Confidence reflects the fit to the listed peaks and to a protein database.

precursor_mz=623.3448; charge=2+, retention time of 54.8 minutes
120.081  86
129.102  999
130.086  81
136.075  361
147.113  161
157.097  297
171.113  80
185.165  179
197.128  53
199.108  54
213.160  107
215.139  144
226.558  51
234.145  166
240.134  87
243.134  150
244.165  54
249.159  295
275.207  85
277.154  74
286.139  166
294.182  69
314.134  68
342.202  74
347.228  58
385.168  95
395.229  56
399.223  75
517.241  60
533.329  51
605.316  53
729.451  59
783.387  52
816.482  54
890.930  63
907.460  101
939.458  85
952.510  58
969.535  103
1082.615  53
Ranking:
1. YIH[+15.9949]SPVSVISK | 90%
Precursor mass error: -1.2 ppm | Explained intensity: 52% | Cleavages seen: 8 of 10 | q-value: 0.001 | Species: Fervidobacterium pennivorans | Stretches of unproven order: P5-V6, S7-V8
Ion assignments:
120.081  86 = n/a
129.102  999 = y1-H2O
130.086  81 = y1-NH3
136.075  361 = imm(Y)
147.113  161 = y1
157.097  297 = n/a
171.113  80 = n/a
185.165  179 = n/a
197.128  53 = n/a
199.108  54 = n/a
213.160  107 = n/a
215.139  144 = n/a
226.558  51 = n/a
234.145  166 = y2
240.134  87 = n/a
243.134  150 = n/a
244.165  54 = n/a
249.159  295 = a2
275.207  85 = n/a
277.154  74 = b2
286.139  166 = n/a
294.182  69 = n/a
314.134  68 = n/a
342.202  74 = n/a
347.228  58 = y3
385.168  95 = n/a
395.229  56 = n/a
399.223  75 = n/a
517.241  60 = b4
533.329  51 = y5
605.316  53 = n/a
729.451  59 = y7
783.387  52 = n/a
816.482  54 = y8
890.930  63 = n/a
907.460  101 = n/a
939.458  85 = n/a
952.510  58 = y9-NH3
969.535  103 = y9
1082.615  53 = y10

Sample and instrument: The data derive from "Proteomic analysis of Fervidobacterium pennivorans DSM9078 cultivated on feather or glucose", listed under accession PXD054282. Organism of origin: Fervidobacterium pennivorans DSM 9078. Experimental condition: strain: DSM 9078; genome: CP003260. Digestion was done with trypsin. Instrument used: Orbitrap Exploris 480.